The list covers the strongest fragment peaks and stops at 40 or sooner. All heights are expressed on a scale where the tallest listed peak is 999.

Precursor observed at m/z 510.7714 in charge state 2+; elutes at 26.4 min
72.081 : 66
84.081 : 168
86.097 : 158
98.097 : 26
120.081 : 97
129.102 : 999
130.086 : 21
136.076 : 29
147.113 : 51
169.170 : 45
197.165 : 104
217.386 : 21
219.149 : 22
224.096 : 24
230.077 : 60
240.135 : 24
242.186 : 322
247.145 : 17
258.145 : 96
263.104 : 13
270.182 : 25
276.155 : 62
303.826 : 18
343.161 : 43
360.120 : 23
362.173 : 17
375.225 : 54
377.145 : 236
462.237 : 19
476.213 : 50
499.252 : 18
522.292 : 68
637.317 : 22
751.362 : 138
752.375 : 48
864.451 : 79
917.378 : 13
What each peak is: 147.113: y1, 276.155: y2, 375.225: y3, 522.292: y4, 637.317: y5, 751.362: y6, 864.451: y7, 270.182: b2, 499.252: b4, 130.086: y1-NH3, 258.145: y2-H2O, 129.102: a1, 242.186: a2, 219.149: internal-FV-CO, 230.077: internal-ND, 247.145: internal-FV, 263.104: internal-DF, 343.161: internal-IND, 362.173: internal-DFV, 377.145: internal-NDF, 476.213: internal-NDFV, 72.081: immonium V, 84.081: immonium K-NH3, 86.097: immonium L/I, 120.081: immonium F
Proposed sequence: (cam)-VINDFVEK [good, 90%]
Modifications: carbamidomethylation on the N-terminus
Calculated mass: 1019.5288 Da
Error: -0.5 ppm
Share of listed intensity explained: 88%
Bond coverage: 7 of 7
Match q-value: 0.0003

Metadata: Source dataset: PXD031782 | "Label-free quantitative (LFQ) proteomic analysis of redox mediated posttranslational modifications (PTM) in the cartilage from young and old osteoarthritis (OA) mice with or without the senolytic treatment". This sample is of Mus musculus origin. The study asks whether intra-articular senolytic treatment (UBX0101, a p53/MDM2 interaction inhibitor) changes oxidative post-translational modifications (advanced glycation and lipoxidation end products) and protein abundance in knee joint cartilage of young and aged mice with surgically induced osteoarthritis. Young (10 week) and aged (19 month) male mice received anterior cruciate ligament transection and then vehicle or UBX0101 injections, and cartilage proteins were analysed by label-free proteomics. Sample details: strain: C57BL/6; material: knee joint cartilage; health: osteoarthritis (anterior cruciate ligament transection). Digestion enzyme: trypsin. Source instrument: Q Exactive HF.